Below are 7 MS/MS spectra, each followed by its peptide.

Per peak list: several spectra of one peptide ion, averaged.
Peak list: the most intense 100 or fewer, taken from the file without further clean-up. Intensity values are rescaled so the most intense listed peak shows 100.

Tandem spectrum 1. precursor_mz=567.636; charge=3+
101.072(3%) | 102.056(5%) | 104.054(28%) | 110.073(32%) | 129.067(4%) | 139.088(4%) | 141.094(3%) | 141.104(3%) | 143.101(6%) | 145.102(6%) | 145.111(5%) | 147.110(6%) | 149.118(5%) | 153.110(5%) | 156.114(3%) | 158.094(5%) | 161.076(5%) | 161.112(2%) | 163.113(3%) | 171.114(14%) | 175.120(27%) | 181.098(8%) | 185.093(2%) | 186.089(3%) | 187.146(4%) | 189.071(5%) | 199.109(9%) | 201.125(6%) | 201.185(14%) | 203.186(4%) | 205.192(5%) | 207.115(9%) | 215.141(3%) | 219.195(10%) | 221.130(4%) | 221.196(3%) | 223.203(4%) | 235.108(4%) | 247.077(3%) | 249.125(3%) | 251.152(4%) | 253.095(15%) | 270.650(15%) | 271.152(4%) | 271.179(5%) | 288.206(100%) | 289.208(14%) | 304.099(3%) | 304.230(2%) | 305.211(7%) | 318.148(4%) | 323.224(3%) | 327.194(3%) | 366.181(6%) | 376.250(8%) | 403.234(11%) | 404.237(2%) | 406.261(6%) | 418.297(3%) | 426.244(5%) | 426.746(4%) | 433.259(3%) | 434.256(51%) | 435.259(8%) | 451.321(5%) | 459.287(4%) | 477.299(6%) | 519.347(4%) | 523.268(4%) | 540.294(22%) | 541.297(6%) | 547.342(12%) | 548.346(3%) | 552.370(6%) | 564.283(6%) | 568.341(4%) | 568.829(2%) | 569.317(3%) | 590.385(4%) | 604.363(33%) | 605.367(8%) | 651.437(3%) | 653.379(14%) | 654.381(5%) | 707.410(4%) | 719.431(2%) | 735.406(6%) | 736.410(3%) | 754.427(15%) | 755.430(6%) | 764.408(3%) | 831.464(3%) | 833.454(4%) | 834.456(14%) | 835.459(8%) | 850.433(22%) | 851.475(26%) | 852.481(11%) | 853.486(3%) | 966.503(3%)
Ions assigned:
* 102.06 = imm E
* 104.05 = imm M
* 110.07 = imm H
* 158.09 = y1-NH3
* 161.08 = internal GM-CO
* 171.11 = internal LG
* 175.12 = y1
* 181.10 = internal PT-H2O
* 187.15 = internal TI-CO
* 189.07 = internal GM
* 199.11 = internal PT
* 215.14 = internal TI
* 247.08 = internal MD
* 251.15 = internal IH
* 253.10 = internal HD
* 270.65 = y4++
* 271.15 = y4++ isotope
* 271.18 = y2-NH3
* 288.21 = y2
* 289.21 = y2 isotope
* 304.10 = internal GMD
* 305.21 = tag ion
* 327.19 = y5++
* 366.18 = internal IHD
* 403.23 = y3
* 404.24 = y3 isotope
* 406.26 = a1
* 426.24 = y7++
* 426.75 = y7++ isotope
* 434.26 = b1
* 435.26 = b1 isotope
* 519.35 = a2
* 523.27 = y4-NH3
* 540.29 = y4
* 541.30 = y4 isotope
* 547.34 = b2
* 548.35 = b2 isotope
* 564.28 = internal PTIHD
* 604.36 = b3
* 605.37 = b3 isotope
* 653.38 = y5
* 654.38 = y5 isotope
* 707.41 = a4
* 735.41 = b4
* 736.41 = b4 isotope
* 754.43 = y6
* 755.43 = y6 isotope
* 834.46 = y7-NH3
* 835.46 = y7-NH3 isotope
* 850.43 = b5
* 851.48 = y7
* 852.48 = y7 isotope
* 853.49 = y7 2nd isotope
* 966.50 = y8
Proposed peptide: [iTRAQ8plex]-ELGMDPTIHDIR
How sure: very strong
Also possible: -
Modifications: an iTRAQ 8-plex tag on the N-terminus | Bond coverage: 11 of 11 | Protein match: Glycine--tRNA ligase alpha subunit (glyQ, P00960)

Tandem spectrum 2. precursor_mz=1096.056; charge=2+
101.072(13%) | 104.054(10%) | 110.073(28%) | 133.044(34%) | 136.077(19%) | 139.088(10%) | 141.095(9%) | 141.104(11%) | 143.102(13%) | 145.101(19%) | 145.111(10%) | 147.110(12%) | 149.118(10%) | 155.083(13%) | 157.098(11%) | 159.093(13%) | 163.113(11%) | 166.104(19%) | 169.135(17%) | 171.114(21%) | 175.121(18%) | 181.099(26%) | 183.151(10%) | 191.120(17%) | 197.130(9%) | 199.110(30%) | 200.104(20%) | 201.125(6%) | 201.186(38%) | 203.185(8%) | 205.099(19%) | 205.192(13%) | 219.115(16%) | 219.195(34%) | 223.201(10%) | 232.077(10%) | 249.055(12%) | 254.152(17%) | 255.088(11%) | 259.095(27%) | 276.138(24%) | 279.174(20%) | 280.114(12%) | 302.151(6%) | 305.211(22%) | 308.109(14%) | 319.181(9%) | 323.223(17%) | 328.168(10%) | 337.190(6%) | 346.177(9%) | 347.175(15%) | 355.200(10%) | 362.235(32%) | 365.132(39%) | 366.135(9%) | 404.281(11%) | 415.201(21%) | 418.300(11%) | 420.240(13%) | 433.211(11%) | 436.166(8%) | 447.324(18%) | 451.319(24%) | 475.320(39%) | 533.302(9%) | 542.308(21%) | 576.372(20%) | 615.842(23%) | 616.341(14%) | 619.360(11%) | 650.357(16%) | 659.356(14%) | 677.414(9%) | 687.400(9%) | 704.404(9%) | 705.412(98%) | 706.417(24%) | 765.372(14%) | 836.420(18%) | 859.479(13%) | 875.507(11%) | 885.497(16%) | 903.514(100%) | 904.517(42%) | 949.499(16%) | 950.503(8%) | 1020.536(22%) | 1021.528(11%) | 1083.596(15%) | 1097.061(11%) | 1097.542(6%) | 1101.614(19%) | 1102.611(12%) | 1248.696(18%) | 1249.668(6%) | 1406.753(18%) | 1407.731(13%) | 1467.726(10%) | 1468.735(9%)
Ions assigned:
* 133.04 = imm C(cam)
* 200.10 = internal GAA
* 276.14 = internal FGA
* 279.17 = y2
* 305.21 = tag ion
* 328.17 = internal PTF-H2O
* 346.18 = internal PTF
* 347.18 = internal FGAA
* 362.24 = b1
* 365.13 = internal C[Carbamidomethyl]FG
* 366.14 = internal C[Carbamidomethyl]FG isotope
* 433.21 = internal PTFS
* 436.17 = internal AC[Carbamidomethyl]FG
* 447.32 = a2
* 475.32 = b2
* 576.37 = b3
* 677.41 = a4
* 687.40 = b4-H2O
* 705.41 = b4
* 706.42 = b4 isotope
* 875.51 = a6
* 885.50 = b6-H2O
* 903.51 = b6
* 904.52 = b6 isotope
* 1083.60 = b8-H2O
* 1101.61 = b8
* 1102.61 = b8 isotope
* 1248.70 = b9
* 1406.75 = b11
Proposed peptide: [iTRAQ8plex]-GITEPTPTFSAC[Carbamidomethyl]FGAAFL
How sure: very strong
Also possible: -
Modifications: an iTRAQ 8-plex tag on the N-terminus and carbamidomethylation on C12 | Bond coverage: 9 of 17 | Protein match: Phosphoenolpyruvate carboxykinase (ATP) (pckA, P22259)

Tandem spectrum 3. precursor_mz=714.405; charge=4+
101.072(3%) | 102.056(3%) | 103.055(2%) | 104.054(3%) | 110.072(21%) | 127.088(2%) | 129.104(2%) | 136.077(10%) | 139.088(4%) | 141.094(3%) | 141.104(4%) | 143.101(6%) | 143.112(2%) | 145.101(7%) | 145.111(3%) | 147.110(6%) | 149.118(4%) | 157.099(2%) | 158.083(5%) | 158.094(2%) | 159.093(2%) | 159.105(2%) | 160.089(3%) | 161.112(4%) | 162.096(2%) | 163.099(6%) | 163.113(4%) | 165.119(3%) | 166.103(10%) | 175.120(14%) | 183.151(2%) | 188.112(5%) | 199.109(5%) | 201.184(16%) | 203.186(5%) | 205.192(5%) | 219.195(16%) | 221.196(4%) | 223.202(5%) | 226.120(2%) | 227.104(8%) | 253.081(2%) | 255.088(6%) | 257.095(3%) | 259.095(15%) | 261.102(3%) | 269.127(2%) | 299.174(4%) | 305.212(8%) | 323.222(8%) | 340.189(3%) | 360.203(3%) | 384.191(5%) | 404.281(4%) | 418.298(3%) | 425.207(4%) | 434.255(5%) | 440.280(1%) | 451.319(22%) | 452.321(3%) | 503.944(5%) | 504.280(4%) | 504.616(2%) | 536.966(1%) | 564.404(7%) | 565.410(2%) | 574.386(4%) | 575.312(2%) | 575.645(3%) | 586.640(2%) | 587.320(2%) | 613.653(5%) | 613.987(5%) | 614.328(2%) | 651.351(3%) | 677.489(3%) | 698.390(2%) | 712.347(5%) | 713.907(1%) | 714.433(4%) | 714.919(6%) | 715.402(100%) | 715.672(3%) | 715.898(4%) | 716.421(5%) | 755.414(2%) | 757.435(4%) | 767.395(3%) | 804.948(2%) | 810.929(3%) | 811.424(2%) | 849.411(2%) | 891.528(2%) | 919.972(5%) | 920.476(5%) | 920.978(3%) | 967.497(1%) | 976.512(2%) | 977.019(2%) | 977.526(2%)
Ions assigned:
* 102.06 = imm E
* 110.07 = imm H
* 136.08 = imm Y
* 305.21 = tag ion
* 340.19 = internal LPE
* 425.21 = b4++
* 434.26 = b1
* 451.32 = y1
* 452.32 = y1 isotope
* 503.94 = b7+++
* 504.28 = b7+++ isotope
* 504.62 = b7+++ 2nd isotope
* 536.97 = b8+++
* 564.40 = y2
* 565.41 = y2 isotope
* 575.31 = b9+++
* 575.65 = b9+++ isotope
* 613.65 = b10+++
* 613.99 = b10+++ isotope
* 614.33 = b10+++ 2nd isotope
* 651.35 = b11+++
* 677.49 = y3
* 712.35 = b3
* 755.41 = b7++
* 804.95 = b8++
* 849.41 = b4
* 919.97 = b10++
* 920.48 = b10++ isotope
* 920.98 = b10++ 2nd isotope
* 976.51 = b11++
* 977.02 = b11++ isotope
* 977.53 = b11++ 2nd isotope
Proposed peptide: [iTRAQ8plex]-EYDHIK[iTRAQ8plex]DVN[Deamidated]DLPELLK[iTRAQ8plex]
How sure: very strong
Also possible: -
Modifications: an iTRAQ 8-plex tag on the N-terminus, an iTRAQ 8-plex tag on K6, deamidation on N9 and an iTRAQ 8-plex tag on K16 | Bond coverage: 11 of 15 | Protein match: Inorganic pyrophosphatase (ppa, P0A7A9)

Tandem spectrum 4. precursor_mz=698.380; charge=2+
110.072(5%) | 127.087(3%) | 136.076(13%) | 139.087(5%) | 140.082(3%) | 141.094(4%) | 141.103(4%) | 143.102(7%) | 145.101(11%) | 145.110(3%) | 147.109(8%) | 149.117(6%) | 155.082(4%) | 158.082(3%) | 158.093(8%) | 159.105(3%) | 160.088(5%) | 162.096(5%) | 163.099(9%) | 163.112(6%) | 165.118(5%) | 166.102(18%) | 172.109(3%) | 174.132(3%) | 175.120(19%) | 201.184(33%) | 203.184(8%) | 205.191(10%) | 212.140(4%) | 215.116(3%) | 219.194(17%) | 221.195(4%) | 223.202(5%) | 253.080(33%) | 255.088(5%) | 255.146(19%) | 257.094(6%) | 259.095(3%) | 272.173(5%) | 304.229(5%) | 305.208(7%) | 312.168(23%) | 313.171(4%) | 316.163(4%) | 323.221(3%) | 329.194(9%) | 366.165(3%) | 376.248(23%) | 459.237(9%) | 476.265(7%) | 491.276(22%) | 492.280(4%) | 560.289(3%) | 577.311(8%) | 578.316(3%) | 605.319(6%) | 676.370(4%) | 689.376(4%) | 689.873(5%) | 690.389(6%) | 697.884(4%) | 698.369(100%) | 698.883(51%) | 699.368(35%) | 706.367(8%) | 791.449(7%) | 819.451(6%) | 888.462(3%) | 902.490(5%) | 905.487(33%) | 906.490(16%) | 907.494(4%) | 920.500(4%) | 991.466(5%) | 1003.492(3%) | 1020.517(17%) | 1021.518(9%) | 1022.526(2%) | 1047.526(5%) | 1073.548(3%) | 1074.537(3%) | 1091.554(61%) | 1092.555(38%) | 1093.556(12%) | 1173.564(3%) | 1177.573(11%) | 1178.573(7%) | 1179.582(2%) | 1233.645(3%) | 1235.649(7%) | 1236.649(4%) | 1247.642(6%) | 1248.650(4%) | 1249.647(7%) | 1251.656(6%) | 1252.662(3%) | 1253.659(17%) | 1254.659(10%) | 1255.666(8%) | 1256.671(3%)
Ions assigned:
* 158.09 = y1-NH3
* 175.12 = y1
* 255.15 = y2-NH3
* 272.17 = y2
* 305.21 = tag ion
* 312.17 = y3-NH3
* 313.17 = y3-NH3 isotope
* 329.19 = y3
* 376.25 = b1
* 459.24 = y4-NH3
* 476.27 = y4
* 491.28 = b2
* 492.28 = b2 isotope
* 560.29 = y5-NH3
* 577.31 = y5
* 578.32 = y5 isotope
* 605.32 = b3
* 689.38 = precursor-H2O++
* 689.87 = precursor-NH3++
* 690.39 = y6
* 706.37 = b4
* 791.45 = y7
* 819.45 = b5
* 888.46 = y8-NH3
* 902.49 = b6-H2O
* 905.49 = y8
* 906.49 = y8 isotope
* 907.49 = y8 2nd isotope
* 920.50 = b6
* 1003.49 = y9-NH3
* 1020.52 = y9
* 1021.52 = y9 isotope
* 1022.53 = y9 2nd isotope
Proposed peptide: [iTRAQ8plex]-ADNTLTFGPR
How sure: very strong
Also possible: -
Modifications: an iTRAQ 8-plex tag on the N-terminus | Bond coverage: 9 of 9 | Protein match: Large ribosomal subunit protein uL6 (rplF, P0AG55)

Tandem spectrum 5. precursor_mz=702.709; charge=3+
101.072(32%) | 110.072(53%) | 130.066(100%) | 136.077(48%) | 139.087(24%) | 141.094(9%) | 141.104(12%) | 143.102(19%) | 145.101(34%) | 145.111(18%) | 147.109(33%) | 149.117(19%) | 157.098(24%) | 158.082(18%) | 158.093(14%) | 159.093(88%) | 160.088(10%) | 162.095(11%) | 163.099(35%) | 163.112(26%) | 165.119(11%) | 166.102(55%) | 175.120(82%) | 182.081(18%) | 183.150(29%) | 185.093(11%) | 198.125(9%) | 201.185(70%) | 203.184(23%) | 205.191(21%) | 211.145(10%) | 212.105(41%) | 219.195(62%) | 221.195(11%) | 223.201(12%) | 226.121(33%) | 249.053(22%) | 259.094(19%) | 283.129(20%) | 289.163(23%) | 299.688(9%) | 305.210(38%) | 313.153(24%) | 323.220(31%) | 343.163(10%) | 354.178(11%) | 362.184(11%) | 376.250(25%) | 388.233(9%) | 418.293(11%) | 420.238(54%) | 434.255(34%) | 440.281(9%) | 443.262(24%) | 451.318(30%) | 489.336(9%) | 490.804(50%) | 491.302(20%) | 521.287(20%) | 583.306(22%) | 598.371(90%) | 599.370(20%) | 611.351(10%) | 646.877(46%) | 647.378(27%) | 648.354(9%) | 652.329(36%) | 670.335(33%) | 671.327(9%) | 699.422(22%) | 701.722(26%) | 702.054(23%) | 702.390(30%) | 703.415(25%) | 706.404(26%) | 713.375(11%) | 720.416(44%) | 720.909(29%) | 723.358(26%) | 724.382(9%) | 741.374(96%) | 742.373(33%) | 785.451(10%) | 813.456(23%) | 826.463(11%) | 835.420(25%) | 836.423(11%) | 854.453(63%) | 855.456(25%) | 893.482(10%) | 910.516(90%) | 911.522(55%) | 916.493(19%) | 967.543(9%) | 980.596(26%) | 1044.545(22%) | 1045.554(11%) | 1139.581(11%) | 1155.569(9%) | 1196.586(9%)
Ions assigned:
* 136.08 = imm Y
* 158.09 = y1-NH3
* 175.12 = y1
* 289.16 = y2
* 299.69 = y5++
* 305.21 = tag ion
* 313.15 = internal PNT
* 343.16 = internal LND
* 388.23 = y3
* 420.24 = b1
* 583.31 = b2
* 598.37 = y5
* 599.37 = y5 isotope
* 652.33 = b3-H2O
* 670.34 = b3
* 671.33 = b3 isotope
* 699.42 = y6
* 713.38 = a4
* 723.36 = b4-H2O
* 741.37 = b4
* 742.37 = b4 isotope
* 813.46 = y7
* 826.46 = a5
* 835.42 = y15-NH3++
* 854.45 = b5
* 855.46 = b5 isotope
* 893.48 = y8-NH3
* 910.52 = y8
* 911.52 = y8 isotope
* 967.54 = b6
* 1139.58 = y10
* 1196.59 = b8
Proposed peptide: [iTRAQ8plex]-DYSALLNDPNTPLVNR
How sure: very strong
Also possible: -
Modifications: an iTRAQ 8-plex tag on the N-terminus | Bond coverage: 13 of 15 | Protein match: Peptidoglycan D,D-transpeptidase MrdA (mrdA, P0AD65)

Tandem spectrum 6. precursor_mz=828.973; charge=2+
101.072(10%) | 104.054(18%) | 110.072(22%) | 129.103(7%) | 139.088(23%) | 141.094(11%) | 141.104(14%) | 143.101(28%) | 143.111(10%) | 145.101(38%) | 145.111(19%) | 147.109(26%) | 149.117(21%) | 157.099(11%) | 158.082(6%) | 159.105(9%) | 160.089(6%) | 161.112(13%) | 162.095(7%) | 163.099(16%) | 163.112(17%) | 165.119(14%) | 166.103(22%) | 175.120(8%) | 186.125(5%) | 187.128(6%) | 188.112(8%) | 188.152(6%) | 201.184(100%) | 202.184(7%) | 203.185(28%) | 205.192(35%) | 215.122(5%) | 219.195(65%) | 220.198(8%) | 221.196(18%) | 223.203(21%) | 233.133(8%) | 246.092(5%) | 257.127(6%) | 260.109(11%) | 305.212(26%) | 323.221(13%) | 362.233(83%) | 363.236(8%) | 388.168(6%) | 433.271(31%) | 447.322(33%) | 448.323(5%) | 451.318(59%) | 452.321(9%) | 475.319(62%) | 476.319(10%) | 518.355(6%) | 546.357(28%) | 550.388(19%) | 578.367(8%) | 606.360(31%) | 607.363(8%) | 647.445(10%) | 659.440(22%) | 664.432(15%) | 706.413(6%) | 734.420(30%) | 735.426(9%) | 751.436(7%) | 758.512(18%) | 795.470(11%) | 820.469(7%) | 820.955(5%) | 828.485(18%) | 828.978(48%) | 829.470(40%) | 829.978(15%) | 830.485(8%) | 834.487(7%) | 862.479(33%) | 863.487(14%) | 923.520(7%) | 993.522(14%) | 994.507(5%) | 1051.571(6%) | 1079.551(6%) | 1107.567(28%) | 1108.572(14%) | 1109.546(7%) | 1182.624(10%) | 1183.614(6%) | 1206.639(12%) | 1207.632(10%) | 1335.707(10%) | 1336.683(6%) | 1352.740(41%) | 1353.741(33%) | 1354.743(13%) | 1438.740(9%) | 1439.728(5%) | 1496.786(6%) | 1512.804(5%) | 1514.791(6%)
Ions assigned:
* 101.07 = imm Q
* 104.05 = imm M
* 305.21 = tag ion
* 362.23 = b1
* 363.24 = b1 isotope
* 388.17 = internal MQQ
* 447.32 = a2
* 448.32 = a2 isotope
* 451.32 = y1
* 452.32 = y1 isotope
* 475.32 = b2
* 476.32 = b2 isotope
* 550.39 = y2
* 578.37 = a3
* 606.36 = b3
* 607.36 = b3 isotope
* 664.43 = y3
* 706.41 = a4
* 734.42 = b4
* 735.43 = b4 isotope
* 795.47 = y4
* 820.47 = precursor-NH3++
* 828.98 = precursor++
* 829.47 = precursor++ isotope
* 829.98 = precursor++ 2nd isotope
* 830.49 = precursor++ 3rd isotope
* 834.49 = a5
* 862.48 = b5
* 863.49 = b5 isotope
* 923.52 = y5
* 993.52 = b6
* 1107.57 = b7
* 1108.57 = b7 isotope
* 1182.62 = y7
* 1183.61 = y7 isotope
* 1206.64 = b8
* 1207.63 = b8 isotope
Proposed peptide: [iTRAQ8plex]-GIMQQMNVK[iTRAQ8plex]
How sure: very strong
Also possible: -
Modifications: an iTRAQ 8-plex tag on the N-terminus and an iTRAQ 8-plex tag on K9 | Bond coverage: 8 of 8 | Protein match: Uronate isomerase (uxaC, P0A8G3)

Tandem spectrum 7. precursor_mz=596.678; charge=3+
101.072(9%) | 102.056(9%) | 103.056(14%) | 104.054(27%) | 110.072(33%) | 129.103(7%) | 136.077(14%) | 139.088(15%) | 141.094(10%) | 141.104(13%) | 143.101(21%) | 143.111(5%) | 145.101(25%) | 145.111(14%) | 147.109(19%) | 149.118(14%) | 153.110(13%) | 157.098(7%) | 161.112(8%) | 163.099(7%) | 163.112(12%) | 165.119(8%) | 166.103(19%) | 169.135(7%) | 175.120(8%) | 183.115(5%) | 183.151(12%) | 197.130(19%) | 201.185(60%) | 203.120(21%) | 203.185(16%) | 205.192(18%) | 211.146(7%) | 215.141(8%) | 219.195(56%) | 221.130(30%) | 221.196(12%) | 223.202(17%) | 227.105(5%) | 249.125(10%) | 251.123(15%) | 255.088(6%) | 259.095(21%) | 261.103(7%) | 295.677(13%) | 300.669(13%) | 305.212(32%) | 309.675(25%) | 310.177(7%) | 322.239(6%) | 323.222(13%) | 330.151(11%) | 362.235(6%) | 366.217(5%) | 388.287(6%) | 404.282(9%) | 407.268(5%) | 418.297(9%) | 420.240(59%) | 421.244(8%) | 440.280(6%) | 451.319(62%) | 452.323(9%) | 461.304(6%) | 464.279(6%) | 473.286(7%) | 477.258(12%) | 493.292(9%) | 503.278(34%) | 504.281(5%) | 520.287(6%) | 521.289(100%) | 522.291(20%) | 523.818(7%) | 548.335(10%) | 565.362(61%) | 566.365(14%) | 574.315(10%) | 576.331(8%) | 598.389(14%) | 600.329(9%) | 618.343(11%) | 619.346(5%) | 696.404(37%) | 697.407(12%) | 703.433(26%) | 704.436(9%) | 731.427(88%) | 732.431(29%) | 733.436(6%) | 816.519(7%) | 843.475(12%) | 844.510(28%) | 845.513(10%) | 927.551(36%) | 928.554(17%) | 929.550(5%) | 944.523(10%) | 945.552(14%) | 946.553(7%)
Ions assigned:
* 104.05 = imm M
* 305.21 = tag ion
* 420.24 = b1
* 421.24 = b1 isotope
* 451.32 = y1
* 452.32 = y1 isotope
* 493.29 = a2
* 503.28 = b2-H2O
* 504.28 = b2-H2O isotope
* 521.29 = b2
* 522.29 = b2 isotope
* 548.34 = y2-NH3
* 565.36 = y2
* 566.37 = y2 isotope
* 600.33 = b3-H2O
* 618.34 = b3
* 619.35 = b3 isotope
* 696.40 = y3
* 697.41 = y3 isotope
* 703.43 = a4
* 704.44 = a4 isotope
* 731.43 = b4
* 732.43 = b4 isotope
* 733.44 = b4 2nd isotope
* 816.52 = a5
* 843.48 = y4
* 844.51 = b5
* 845.51 = b5 isotope
* 927.55 = b6-H2O
* 928.55 = b6-H2O isotope
* 929.55 = b6-H2O 2nd isotope
* 944.52 = y5
* 945.55 = b6
* 946.55 = b6 isotope
Proposed peptide: [iTRAQ8plex]-DTPILTFMNK[iTRAQ8plex]
How sure: very strong
Also possible: -
Modifications: an iTRAQ 8-plex tag on the N-terminus and an iTRAQ 8-plex tag on K10 | Bond coverage: 9 of 9 | Protein match: Peptide chain release factor RF3 (prfC, P0A7I4)

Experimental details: The biological material was derived from Escherichia coli. Fragmentation method: HCD.